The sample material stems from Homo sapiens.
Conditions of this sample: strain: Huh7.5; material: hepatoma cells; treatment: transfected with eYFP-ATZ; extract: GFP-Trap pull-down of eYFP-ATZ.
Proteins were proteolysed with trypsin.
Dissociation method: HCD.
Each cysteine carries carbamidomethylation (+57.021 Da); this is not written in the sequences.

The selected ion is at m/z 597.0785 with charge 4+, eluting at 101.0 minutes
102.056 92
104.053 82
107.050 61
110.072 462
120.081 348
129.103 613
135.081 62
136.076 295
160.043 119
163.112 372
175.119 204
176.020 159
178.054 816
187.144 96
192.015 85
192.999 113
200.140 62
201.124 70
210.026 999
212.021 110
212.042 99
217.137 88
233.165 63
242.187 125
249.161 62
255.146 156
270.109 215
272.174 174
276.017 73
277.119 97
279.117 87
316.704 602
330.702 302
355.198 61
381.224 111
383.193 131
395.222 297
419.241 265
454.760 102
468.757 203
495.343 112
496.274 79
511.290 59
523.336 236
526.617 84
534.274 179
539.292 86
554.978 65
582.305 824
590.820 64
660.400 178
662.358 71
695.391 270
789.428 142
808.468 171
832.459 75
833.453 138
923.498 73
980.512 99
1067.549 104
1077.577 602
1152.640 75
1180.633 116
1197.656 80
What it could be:
1. IGRPVHEFMLKPGDLLYFPR [confident]
PTMs: none; Molecular formula: C113H173N29O26S; Explained intensity: 55%; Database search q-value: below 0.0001; Taxon: Homo sapiens; Observed mass: 2384.285 Da; Order not shown by the fragments: I1-V5
Peak assignments:
582.305 → y4
1077.577 → y9
110.072 → Imm-H
120.081 → Imm-F
330.702 → b6(2+)
395.222 → b7(2+)
136.076 → Imm-Y
695.391 → y5
419.241 → y3
523.336 → b5
270.109 → internal PGD
175.119 → y1
468.757 → b8(2+)
534.274 → b9(2+)
660.400 → b6
272.174 → y2
808.468 → y6
255.146 → y2-NH3
383.193 → internal PGDL
242.187 → internal LK
1180.633 → b10
495.343 → a5
1067.549 → b9
980.512 → y8
277.119 → internal EF
102.056 → Imm-E
279.117 → internal FM
539.292 → y9(2+)
526.617 → b14(3+)
104.053 → Imm-M
496.274 → internal PGDLL
1152.640 → a10
923.498 → y7
590.820 → b10(2+)